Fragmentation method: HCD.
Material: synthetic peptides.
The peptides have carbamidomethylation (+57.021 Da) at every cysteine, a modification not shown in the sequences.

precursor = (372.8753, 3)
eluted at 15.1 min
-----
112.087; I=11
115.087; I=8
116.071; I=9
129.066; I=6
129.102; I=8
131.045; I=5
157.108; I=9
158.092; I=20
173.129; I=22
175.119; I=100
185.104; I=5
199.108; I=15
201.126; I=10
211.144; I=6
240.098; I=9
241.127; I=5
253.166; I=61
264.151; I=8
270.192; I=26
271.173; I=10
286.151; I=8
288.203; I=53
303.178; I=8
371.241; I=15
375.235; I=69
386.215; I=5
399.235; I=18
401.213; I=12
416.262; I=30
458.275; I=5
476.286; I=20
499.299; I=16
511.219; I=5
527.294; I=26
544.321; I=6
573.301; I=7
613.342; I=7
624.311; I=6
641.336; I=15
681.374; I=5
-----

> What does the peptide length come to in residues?
It contains 9 residues.

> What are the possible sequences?
LREQNTSLR
P(correct): 99%

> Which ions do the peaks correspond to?
112.087 -> R-NH3 immonium, 157.108 -> y1-H2O+, 158.092 -> y1-NH3+, 173.129 -> int. SL-CO, 175.119 -> y1+, 201.126 -> int. SL, 253.166 -> b2-NH3+, 264.151 -> b4++, 270.192 -> b2+, 271.173 -> y2-NH3+, 286.151 -> int. RE, 288.203 -> y2+, 371.241 -> a3+, 375.235 -> y3+, 399.235 -> b3+, 458.275 -> y4-H2O+, 476.286 -> y4+, 499.299 -> a4+, 527.294 -> b4+, 573.301 -> y5-NH3+, 613.342 -> a5+, 624.311 -> b5-NH3+, 641.336 -> b5+

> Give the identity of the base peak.
The peak at m/z 175.119 comes from y1+, that is, the last residue (R), charge 1+.

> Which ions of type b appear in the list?
b2, b3, b4 and b5.